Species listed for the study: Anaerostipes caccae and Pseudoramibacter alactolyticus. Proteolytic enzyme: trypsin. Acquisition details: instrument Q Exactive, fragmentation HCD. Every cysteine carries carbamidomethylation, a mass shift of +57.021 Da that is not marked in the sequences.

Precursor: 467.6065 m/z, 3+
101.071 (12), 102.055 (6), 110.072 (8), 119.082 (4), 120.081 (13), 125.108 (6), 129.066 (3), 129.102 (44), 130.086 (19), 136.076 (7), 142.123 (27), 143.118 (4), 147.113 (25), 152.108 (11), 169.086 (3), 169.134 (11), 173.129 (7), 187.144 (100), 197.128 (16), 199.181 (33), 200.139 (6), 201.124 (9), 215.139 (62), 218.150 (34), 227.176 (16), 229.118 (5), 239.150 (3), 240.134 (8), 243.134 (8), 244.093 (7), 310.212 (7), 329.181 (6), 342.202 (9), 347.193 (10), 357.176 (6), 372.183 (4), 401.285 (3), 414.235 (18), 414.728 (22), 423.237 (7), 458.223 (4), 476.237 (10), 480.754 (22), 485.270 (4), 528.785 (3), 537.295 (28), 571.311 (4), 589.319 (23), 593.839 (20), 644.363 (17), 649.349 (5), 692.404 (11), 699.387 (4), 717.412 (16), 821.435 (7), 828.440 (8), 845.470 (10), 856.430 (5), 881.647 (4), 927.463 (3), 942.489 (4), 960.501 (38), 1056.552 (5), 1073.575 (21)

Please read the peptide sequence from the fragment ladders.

The precursor appears at m/z 467.6065 with charge 3+; its neutral mass is 1399.798 Da.

y ladder, read from the C-terminal end, beginning with water plus a proton (19.018):
y1 147.113: +128.095 = K
y2 218.150: +71.037 = A
y3 347.193: +129.043 = E
y4 476.237: +129.044 = E
y5 589.319: +113.082 = L/I
y6 717.412: +128.093 = K
y7 845.470: +128.058 = Q
y8 960.501: +115.031 = D
y9 1073.575: +113.074 = L/I
Gap between the last y ion and the whole peptide (MH+): 327.23 = a gap that this step does not resolve

Combined: [gap 327.23]LDQKLEEAK. These steps give only the mass of each gap. I and L are not distinguished.

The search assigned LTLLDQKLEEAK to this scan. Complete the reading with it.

327.23 Da is LTL, whose residues add up to 327.216.
The peptide's calculated mass is 1399.792 Da.

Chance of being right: 99%
Ions assigned:
* 101.071 = imm(Q)
* 102.055 = imm(E)
* 129.102 = y(1)-H2O
* 130.086 = y(1)-NH3
* 147.113 = y(1)
* 187.144 = a(2)
* 197.128 = b(2)-H2O
* 199.181 = int LL-CO
* 200.139 = y(2)-H2O
* 201.124 = y(2)-NH3
* 215.139 = b(2)
* 218.150 = y(2)
* 227.176 = int LL
* 229.118 = int LD
* 243.134 = int LE
* 244.093 = int DQ
* 310.212 = b(3)-H2O
* 329.181 = y(3)-H2O
* 342.202 = int LLD
* 347.193 = y(3)
* 357.176 = int LDQ
* 414.235 = y(7)-H2O++
* 414.728 = y(7)-NH3++
* 423.237 = y(7)++
* 458.223 = y(4)-H2O
* 476.237 = y(4)
* 480.754 = y(8)++
* 485.270 = int LDQK
* 528.785 = y(9)-NH3++
* 537.295 = y(9)++
* 571.311 = y(5)-H2O
* 589.319 = y(5)
* 593.839 = y(10)++
* 644.363 = y(11)++
* 717.412 = y(6)
* 828.440 = y(7)-NH3
* 845.470 = y(7)
* 942.489 = y(8)-H2O
* 960.501 = y(8)
* 1056.552 = y(9)-NH3
* 1073.575 = y(9)